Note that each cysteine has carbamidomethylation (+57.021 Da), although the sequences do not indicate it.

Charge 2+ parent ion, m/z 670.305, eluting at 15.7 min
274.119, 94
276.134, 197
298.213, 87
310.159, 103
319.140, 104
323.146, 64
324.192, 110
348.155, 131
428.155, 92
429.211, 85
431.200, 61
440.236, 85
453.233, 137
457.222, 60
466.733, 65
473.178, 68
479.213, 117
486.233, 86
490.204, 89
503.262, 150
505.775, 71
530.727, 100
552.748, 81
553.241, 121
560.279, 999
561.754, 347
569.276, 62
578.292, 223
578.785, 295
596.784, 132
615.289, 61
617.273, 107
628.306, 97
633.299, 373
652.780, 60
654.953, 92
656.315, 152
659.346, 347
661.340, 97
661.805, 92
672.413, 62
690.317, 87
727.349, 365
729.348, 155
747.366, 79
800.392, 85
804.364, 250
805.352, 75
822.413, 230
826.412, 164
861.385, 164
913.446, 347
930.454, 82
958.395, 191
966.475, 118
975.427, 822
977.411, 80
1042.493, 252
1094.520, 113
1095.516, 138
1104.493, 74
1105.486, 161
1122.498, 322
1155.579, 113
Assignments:
  429.211 b4
  486.233 b5
  633.299 b6
  690.317 b7
  804.364 b8
  861.385 b9
  431.200 b9(2+)
  975.427 b10
  1122.498 b11
  561.754 b11(2+)
  348.155 y3-17
  615.289 b6-18
  958.395 b10-17
  479.213 b10-18(2+)
  1104.493 b11-18
  1105.486 b11-17
  552.748 b11-18(2+)
  553.241 b11-17(2+)
  617.273 b12-17(2+)
  319.140 FGN internal
Assignment: KGNEGFGNGNFQA
Reliability: 0.99
Theoretical neutral mass: 1338.5953 Da | Matched intensity: 36% | Backbone bonds with an ion: 8 of 12 | Observed mass: 1338.595 Da | Specificity: one end was not made by the enzyme

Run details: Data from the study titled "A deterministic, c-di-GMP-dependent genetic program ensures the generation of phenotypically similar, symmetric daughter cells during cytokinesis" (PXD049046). Species sampled: Myxococcus xanthus. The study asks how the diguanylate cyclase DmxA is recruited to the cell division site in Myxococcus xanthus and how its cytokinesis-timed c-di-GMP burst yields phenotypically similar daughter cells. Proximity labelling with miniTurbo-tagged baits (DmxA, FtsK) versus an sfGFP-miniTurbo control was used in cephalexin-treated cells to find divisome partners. The sample: material: cells; treatment: biotin 100 µM and cephalexin 35 µg/ml; time: 4 h; medium: 1% CTT liquid medium; extract: streptavidin enrichment of biotinylated proteins, on-bead tryptic digest. Proteins were cut into peptides with trypsin. Precursors were fragmented using HCD; instrument: Orbitrap Exploris 480.